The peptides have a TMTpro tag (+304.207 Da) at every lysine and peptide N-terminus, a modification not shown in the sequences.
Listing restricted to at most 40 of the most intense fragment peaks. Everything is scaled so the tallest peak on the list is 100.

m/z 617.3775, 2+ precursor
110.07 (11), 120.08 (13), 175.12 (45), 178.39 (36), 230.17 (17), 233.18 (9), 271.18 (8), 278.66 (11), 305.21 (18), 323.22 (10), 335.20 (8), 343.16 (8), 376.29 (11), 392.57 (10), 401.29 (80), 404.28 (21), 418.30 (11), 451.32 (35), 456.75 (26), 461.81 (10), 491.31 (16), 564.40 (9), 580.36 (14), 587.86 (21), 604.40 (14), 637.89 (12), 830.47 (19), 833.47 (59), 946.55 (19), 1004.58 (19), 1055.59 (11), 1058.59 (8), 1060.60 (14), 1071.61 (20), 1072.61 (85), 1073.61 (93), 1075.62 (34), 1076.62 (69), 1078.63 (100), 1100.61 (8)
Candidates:
- VSINDLIR | near certain
Molecular formula: C48[13C]7H97N13[15N]2O16
Calculated monoisotopic mass: 1232.7413 Da
Mass error: -0.7 ppm
Matched intensity: 31%
Bonds covered: 6 of 7
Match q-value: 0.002
Organism: Saccharomyces cerevisiae
Fragment annotation: y1 (175.12), y3 (401.29), y7 (830.47), b1 (404.28), b2 (491.31), b3 (604.40), b5 (833.47), b6 (946.55), y2-NH3 (271.18), a1 (376.29), IND internal (343.16), cleaved tag (305.21)

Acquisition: Species sampled: Saccharomyces cerevisiae. Experimental condition: strain: W303; material: cells; genotype: wild type; medium: YEPD (yeast extract, peptone, glucose); method: TMT isobaric labelling. Protease for the digest: trypsin. The experiment used HCD for fragmentation.